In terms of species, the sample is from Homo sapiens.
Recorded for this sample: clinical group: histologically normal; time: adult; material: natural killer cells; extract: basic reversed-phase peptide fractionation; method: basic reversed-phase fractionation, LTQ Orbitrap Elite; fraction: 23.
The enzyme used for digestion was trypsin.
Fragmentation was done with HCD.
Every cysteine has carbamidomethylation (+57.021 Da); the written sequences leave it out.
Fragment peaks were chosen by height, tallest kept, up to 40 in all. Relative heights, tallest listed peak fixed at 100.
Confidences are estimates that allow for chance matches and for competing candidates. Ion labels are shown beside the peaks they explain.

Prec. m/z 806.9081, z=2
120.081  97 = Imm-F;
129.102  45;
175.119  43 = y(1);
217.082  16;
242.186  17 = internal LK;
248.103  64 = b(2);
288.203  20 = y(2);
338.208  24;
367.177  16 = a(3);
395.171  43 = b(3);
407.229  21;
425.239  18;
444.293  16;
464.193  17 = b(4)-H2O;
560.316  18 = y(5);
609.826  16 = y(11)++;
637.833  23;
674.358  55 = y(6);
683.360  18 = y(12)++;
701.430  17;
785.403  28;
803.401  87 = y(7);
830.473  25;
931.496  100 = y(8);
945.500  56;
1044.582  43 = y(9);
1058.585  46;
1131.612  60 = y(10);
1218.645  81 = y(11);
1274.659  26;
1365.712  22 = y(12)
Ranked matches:
1. [+43.0058]-GFFSSLKENGSQLR [99%]
Chemical formula: C70H109N21O23
Bond coverage: 10 of 13
Protein match: Endoplasmic reticulum aminopeptidase 1 (ERAP1, Q9NZ08)
Location: 893-906
Precursor neutral mass: 1611.802 Da
Order not fixed by the main ion series: G1-F2, G10-Q12